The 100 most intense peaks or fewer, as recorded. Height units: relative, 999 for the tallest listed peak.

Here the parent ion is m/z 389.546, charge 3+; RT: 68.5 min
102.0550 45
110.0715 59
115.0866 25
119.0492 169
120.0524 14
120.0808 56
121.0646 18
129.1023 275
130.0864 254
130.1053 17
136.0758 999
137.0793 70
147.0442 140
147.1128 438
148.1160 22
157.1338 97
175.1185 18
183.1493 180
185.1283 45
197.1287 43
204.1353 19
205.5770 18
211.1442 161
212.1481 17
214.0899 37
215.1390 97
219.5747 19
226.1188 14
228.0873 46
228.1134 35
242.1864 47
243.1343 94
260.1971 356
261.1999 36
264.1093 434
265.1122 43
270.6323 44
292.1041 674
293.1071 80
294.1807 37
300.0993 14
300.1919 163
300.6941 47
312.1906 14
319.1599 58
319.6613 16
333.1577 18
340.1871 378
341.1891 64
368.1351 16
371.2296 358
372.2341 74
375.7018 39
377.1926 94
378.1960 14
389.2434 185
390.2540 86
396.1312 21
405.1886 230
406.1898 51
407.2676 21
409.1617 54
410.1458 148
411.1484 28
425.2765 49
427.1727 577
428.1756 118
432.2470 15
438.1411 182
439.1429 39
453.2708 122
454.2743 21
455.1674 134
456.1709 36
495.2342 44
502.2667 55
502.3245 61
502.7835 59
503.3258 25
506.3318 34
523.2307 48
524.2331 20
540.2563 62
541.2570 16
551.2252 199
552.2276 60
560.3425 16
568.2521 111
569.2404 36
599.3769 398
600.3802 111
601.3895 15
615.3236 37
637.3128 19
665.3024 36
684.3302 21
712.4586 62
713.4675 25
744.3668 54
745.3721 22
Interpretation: YD(-h2o)GHLPIEIK [fairly confident, 85%]; or anything else [doubtful, 15%]
Mods: dehydration on D2; Cleavages seen: 5 of 9; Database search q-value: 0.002; Source protein: Nicotinamide phosphoribosyltransferase (NAMPT, P43490); Position in protein: 108-117; Species: Homo sapiens; Measured neutral mass: 1165.616 Da
Peak annotations: 147.1128 = y1, 260.1971 = y2, 502.3245 = y4, 599.3769 = y5, 300.1919 = y5 2+, 712.4586 = y6, 455.1674 = b4, 228.0873 = b4 2+, 568.2521 = b5, 665.3024 = b6, 333.1577 = b6 2+, 129.1023 = y1-H2O, 130.0864 = y1-NH3, 242.1864 = y2-H2O, 371.2296 = y3-H2O, 300.0993 = b3-H2O, 427.1727 = a4, 540.2563 = a5, 637.3128 = a6, 292.1041 = D(-h2o)GH internal, 340.1871 = PIE internal, 405.1886 = D(-h2o)GHL internal, 453.2708 = LPIE internal, 102.0550 = immonium E, 110.0715 = immonium H, 136.0758 = immonium Y, 130.1053 = y1-H2O isotope, 137.0793 = immonium Y isotope, 148.1160 = y1 isotope, 261.1999 = y2 isotope, 293.1071 = D(-h2o)GH internal isotope, 300.6941 = y5 2+ isotope, 341.1891 = PIE internal isotope, 372.2341 = y3-H2O isotope, 406.1898 = D(-h2o)GHL internal isotope, 428.1756 = a4 isotope, 454.2743 = LPIE internal isotope, 456.1709 = b4 isotope, 503.3258 = y4 isotope, 541.2570 = a5 isotope, 600.3802 = y5 isotope, 713.4675 = y6 isotope

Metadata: Species listed for the study: Homo sapiens and Mus musculus. Recorded for this sample: material: pancreatic islets. Protease: trypsin. These are HCD spectra acquired on Q Exactive.